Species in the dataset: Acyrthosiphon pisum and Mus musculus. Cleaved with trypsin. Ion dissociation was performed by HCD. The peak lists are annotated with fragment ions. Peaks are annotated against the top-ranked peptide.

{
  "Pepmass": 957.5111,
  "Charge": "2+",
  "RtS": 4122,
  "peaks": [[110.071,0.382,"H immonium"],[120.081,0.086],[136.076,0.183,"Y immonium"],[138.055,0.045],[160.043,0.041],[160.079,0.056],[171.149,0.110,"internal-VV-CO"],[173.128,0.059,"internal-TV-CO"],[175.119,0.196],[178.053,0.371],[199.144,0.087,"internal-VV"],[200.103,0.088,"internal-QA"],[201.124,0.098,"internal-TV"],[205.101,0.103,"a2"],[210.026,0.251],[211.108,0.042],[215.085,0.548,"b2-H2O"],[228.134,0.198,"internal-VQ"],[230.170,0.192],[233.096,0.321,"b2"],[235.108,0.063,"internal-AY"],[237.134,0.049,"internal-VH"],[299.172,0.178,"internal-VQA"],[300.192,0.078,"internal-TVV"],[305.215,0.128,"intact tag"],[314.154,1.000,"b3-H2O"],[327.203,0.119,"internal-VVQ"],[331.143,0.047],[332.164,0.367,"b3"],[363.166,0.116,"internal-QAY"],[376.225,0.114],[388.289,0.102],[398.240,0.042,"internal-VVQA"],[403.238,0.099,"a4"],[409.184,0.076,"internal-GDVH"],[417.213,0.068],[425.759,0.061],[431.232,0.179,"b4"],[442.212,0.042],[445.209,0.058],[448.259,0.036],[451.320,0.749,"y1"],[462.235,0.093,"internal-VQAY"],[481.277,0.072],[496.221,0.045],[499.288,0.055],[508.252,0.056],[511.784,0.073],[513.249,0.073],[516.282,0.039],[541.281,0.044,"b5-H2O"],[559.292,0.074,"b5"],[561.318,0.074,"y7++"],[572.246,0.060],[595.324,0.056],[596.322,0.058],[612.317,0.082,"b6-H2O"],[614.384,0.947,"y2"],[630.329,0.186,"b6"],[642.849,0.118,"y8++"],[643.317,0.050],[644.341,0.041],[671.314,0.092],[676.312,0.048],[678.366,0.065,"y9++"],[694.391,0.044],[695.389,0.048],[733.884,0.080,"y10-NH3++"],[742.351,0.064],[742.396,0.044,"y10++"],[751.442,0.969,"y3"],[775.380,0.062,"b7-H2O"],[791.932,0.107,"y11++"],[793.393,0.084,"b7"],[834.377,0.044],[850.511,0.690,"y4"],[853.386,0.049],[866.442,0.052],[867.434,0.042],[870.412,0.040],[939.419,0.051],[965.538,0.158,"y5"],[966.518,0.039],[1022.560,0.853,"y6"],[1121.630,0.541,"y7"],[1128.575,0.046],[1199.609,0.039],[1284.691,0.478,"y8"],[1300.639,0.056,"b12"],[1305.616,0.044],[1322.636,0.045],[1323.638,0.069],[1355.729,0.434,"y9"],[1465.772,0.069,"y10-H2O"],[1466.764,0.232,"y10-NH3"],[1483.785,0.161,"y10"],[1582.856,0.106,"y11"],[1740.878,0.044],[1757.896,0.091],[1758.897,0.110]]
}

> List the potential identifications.
- MTVVQAYVGDVHYK[TMTpro], probability 99%

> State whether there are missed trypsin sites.
Zero missed sites.

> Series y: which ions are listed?
y1, y2, y3, y4, y5, y6, y7, y8, y9, y10 and y11.

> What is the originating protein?
Plasma membrane calcium-transporting ATPase 2 (Atp2b2, Q9R0K7, Mus musculus), residues 464 to 477.